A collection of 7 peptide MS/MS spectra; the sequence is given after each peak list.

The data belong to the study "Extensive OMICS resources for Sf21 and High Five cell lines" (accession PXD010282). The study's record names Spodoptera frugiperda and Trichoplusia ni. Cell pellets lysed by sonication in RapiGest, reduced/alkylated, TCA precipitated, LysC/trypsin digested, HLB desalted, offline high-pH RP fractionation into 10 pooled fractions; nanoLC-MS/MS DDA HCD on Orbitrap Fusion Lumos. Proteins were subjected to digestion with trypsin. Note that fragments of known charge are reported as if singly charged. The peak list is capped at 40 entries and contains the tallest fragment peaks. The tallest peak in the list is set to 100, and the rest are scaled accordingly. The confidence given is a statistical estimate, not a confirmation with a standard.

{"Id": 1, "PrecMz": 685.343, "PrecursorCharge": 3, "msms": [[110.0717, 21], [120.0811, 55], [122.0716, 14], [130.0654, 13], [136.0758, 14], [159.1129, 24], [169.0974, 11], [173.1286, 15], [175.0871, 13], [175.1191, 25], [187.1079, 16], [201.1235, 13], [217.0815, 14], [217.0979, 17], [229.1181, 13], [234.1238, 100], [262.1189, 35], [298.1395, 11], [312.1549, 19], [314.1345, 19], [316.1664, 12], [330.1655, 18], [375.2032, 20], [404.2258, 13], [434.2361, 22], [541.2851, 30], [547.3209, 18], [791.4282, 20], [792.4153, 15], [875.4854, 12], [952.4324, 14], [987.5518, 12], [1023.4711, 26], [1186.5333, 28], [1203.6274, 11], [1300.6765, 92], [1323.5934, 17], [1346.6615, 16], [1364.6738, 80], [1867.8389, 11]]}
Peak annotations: 110.0717 -> imm(H), 120.0811 -> imm(F), 173.1286 -> internal TV-CO, 175.1191 -> y1, 201.1235 -> internal TV, 217.0815 -> internal DT, 229.1181 -> internal LD, 234.1238 -> a2, 262.1189 -> b2, 312.1549 -> internal LDT-H2O, 314.1345 -> internal PTD, 330.1655 -> internal LDT, 375.2032 -> b3, 404.2258 -> y3, 541.2851 -> y4, 791.4282 -> y6, 987.5518 -> y8-CH4SO, 1203.6274 -> y10-CH4SO, 1300.6765 -> y11-CH4SO, 1346.6615 -> y11-H2O, 1364.6738 -> y11
Sequences that fit:
1. NFLDTVPTDIM[+15.9949]HLHTQR 90%
Molecular formula: C89H140N26O28S | Matched intensity: 68% | Backbone bonds with an ion: 7 of 16 | Residues whose order the peaks leave open: N1-F2, D4-V6, P7-M11, H12-L13, T15-Q16

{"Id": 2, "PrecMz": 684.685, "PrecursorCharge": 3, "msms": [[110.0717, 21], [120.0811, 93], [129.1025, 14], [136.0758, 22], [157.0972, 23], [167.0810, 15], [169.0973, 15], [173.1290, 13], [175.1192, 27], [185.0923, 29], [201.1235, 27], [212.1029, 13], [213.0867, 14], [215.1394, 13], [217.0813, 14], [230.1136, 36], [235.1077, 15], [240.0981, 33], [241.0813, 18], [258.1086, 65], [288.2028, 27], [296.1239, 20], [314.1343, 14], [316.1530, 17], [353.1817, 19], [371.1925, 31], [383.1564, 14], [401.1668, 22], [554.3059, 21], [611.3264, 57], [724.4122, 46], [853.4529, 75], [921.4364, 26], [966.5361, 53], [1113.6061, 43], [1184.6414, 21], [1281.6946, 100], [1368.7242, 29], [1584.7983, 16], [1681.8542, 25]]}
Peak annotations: 110.0717 -> imm(H), 120.0811 -> imm(F), 157.0972 -> internal PS-CO, 167.0810 -> internal PS-H2O, 169.0973 -> internal PA, 175.1192 -> y1, 185.0923 -> internal PS, 217.0813 -> internal SE, 230.1136 -> a2, 240.0981 -> b2-H2O, 241.0813 -> b2-NH3, 258.1086 -> b2, 288.2028 -> y2, 296.1239 -> internal PSE-H2O, 314.1343 -> internal PSE, 353.1817 -> b3-H2O, 371.1925 -> b3, 401.1668 -> internal PSES, 554.3059 -> y4, 611.3264 -> y5, 724.4122 -> y6, 853.4529 -> y7, 921.4364 -> b9-H2O, 966.5361 -> y8, 1113.6061 -> y9, 1184.6414 -> y10, 1281.6946 -> y11, 1368.7242 -> y12, 1584.7983 -> y14, 1681.8542 -> y15
Sequences that fit:
1. QELPSESPAFIELGHELR 99%
Molecular formula: C91H142N24O30 | Matched intensity: 86% | Backbone bonds with an ion: 14 of 17 | Residues whose order the peaks leave open: Q1-E2, S5-E6, H15-E16

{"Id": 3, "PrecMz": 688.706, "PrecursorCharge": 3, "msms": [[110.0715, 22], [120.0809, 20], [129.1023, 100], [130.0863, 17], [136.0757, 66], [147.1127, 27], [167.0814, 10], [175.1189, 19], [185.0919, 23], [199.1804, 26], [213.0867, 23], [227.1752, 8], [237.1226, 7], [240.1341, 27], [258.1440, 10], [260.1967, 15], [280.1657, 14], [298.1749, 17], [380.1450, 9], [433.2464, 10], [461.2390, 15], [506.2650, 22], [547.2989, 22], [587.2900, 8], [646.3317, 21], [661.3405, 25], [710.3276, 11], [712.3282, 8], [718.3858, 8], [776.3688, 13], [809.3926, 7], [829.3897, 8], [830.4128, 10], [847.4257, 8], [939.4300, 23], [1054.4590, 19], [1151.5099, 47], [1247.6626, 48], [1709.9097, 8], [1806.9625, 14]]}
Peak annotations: 129.1023 -> y1-H2O, 130.0863 -> y1-NH3, 136.0757 -> imm(Y), 147.1127 -> y1, 240.1341 -> b2-H2O, 258.1440 -> b2, 260.1967 -> y2, 280.1657 -> internal PSL-H2O, 298.1749 -> internal PSL, 461.2390 -> internal PSLY, 712.3282 -> internal PIDRDD, 1247.6626 -> y10, 1709.9097 -> y14, 1806.9625 -> y15
Sequences that fit:
1. KEPSLYVPIDRDDYLLK 90%
Molecular formula: C95H150N22O29 | Matched intensity: 47% | Backbone bonds with an ion: 5 of 16 | Residues whose order the peaks leave open: K1-E2, S4-V7, P8-L15

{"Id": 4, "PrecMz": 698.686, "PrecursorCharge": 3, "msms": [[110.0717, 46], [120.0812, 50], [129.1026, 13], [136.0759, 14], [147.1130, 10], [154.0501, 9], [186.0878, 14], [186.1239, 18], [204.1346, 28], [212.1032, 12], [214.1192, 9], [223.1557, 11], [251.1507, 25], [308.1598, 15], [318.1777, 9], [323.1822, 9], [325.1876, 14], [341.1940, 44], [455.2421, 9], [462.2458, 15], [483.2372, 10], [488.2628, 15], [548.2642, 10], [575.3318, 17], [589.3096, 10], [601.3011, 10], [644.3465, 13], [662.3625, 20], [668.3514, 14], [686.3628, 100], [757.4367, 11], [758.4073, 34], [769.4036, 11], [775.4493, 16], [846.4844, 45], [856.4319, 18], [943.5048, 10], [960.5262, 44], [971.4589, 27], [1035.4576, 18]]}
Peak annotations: 110.0717 -> imm(H), 120.0812 -> imm(F), 129.1026 -> y1-H2O, 147.1130 -> y1, 186.0878 -> internal AN, 186.1239 -> y2-H2O, 204.1346 -> y2, 212.1032 -> b2, 214.1192 -> internal NV, 223.1557 -> internal LH-CO, 251.1507 -> internal LH, 308.1598 -> b3-NH3, 323.1822 -> y3-H2O, 325.1876 -> b3, 341.1940 -> y3, 462.2458 -> b4, 483.2372 -> internal PTFH, 488.2628 -> y4, 575.3318 -> b5, 589.3096 -> y5, 644.3465 -> b6-H2O, 662.3625 -> b6, 668.3514 -> y6-H2O, 686.3628 -> y6, 757.4367 -> b7-H2O, 769.4036 -> y7-CH4SO, 775.4493 -> b7, 846.4844 -> b8, 856.4319 -> y8-CH4SO, 943.5048 -> b9-NH3, 960.5262 -> b9, 971.4589 -> y9-CH4SO, 1035.4576 -> y9
Sequences that fit:
1. NPLHLSLANVDSM[+15.9949]PTFHGK 99%
Molecular formula: C92H144N26O28S | Matched intensity: 89% | Backbone bonds with an ion: 15 of 18 | Residues whose order the peaks leave open: N1-P2, D11-M13

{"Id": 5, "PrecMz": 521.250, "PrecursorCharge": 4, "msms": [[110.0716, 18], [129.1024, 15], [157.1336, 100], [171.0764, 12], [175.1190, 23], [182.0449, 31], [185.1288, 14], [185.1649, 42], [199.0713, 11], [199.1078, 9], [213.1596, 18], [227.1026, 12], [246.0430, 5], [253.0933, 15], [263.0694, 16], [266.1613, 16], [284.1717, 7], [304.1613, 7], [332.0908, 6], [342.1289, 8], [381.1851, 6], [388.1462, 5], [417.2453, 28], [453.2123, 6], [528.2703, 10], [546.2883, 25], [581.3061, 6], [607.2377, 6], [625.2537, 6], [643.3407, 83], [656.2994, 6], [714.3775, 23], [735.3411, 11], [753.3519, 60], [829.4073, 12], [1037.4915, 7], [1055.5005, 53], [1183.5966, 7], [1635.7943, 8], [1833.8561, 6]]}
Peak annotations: 110.0716 -> imm(H), 157.1336 -> a2, 175.1190 -> y1, 185.1288 -> b2, 199.1078 -> internal PE-CO, 227.1026 -> internal PE, 253.0933 -> internal DH, 263.0694 -> internal DM[+15.9949], 266.1613 -> internal HK, 304.1613 -> y2, 342.1289 -> internal PED, 381.1851 -> internal DHK, 417.2453 -> y3, 453.2123 -> internal SIDH, 546.2883 -> y4, 643.3407 -> y5, 714.3775 -> y6, 829.4073 -> y7, 1037.4915 -> y9-H2O, 1055.5005 -> y9, 1183.5966 -> y10, 1635.7943 -> y14, 1833.8561 -> y16-CH4SO
Sequences that fit:
1. AIDM[+15.9949]SIDHKPEDAPELER 99%
Molecular formula: C87H140N24O33S | Matched intensity: 66% | Backbone bonds with an ion: 11 of 17 | Residues whose order the peaks leave open: A1-I2, D3-M4, S5-H8, P10-E11

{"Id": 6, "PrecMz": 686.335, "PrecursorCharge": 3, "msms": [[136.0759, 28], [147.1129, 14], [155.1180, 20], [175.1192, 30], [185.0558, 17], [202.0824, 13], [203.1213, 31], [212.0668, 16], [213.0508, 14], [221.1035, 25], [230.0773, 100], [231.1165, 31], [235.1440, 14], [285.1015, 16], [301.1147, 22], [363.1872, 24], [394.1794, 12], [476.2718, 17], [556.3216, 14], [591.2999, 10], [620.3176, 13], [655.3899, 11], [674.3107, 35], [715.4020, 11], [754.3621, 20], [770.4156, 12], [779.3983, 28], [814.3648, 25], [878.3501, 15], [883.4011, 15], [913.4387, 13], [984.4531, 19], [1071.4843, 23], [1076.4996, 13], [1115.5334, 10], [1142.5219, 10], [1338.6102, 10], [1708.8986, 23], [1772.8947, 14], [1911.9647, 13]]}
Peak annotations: 175.1192 -> y1, 221.1035 -> b2-CH4SO, 285.1015 -> b2, 556.3216 -> y5-CH4SO, 620.3176 -> y5, 655.3899 -> y6-CH4SO, 715.4020 -> b6-CH4SO, 770.4156 -> y7-CH4SO, 779.3983 -> b6, 1115.5334 -> y10-CH4SO, 1338.6102 -> b11, 1708.8986 -> y15-CH4SO, 1772.8947 -> y15
Sequences that fit:
1. M[+15.9949]HLRPQVSEEDVNM[+15.9949]AIR 90%
Molecular formula: C84H141N27O29S2 | Matched intensity: 27% | Backbone bonds with an ion: 5 of 16 | Protein match: DNA replication licensing factor MCM2 (LOC118277869, A0A2H1WC07) | Location: 750-766 | Residues whose order the peaks leave open: M1-H2, L3-Q6, V7-D11, N13-I16

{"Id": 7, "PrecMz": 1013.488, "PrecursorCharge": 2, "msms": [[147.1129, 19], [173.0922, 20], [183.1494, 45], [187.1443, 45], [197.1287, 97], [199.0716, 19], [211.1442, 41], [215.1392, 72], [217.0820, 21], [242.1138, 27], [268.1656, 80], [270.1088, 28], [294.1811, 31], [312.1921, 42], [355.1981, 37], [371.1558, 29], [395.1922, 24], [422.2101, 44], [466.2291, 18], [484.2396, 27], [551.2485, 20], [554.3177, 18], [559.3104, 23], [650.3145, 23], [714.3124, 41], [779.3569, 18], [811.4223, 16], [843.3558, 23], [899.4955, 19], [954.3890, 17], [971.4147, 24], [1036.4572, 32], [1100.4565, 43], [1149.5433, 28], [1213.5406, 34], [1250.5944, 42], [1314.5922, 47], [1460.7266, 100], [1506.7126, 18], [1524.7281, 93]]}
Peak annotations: 147.1129 -> y1, 173.0922 -> internal TA, 183.1494 -> internal PL-CO, 187.1443 -> a2, 197.1287 -> b2-H2O, 199.0716 -> internal SE-H2O, 211.1442 -> internal PL, 215.1392 -> b2, 217.0820 -> internal SE, 268.1656 -> b3-H2O, 294.1811 -> internal PLT-H2O, 312.1921 -> internal PLT, 355.1981 -> b4-H2O, 422.2101 -> y3, 484.2396 -> b5-H2O, 551.2485 -> y4, 554.3177 -> internal PLTLE, 650.3145 -> y5-CH4SO, 714.3124 -> y5, 779.3569 -> y6-CH4SO, 843.3558 -> y6, 954.3890 -> y7-NH3, 971.4147 -> y7, 1036.4572 -> y8-CH4SO, 1100.4565 -> y8, 1149.5433 -> y9-CH4SO, 1213.5406 -> y9, 1250.5944 -> y10-CH4SO, 1314.5922 -> y10, 1460.7266 -> y12-CH4SO, 1506.7126 -> y12-H2O, 1524.7281 -> y12
Sequences that fit:
1. LTASEPLTLEQEYEM[+15.9949]QK 99%
Molecular formula: C87H140N20O33S | Matched intensity: 87% | Backbone bonds with an ion: 11 of 16 | Residues whose order the peaks leave open: L1-T2, A3-E5, P6-L7, M15-Q16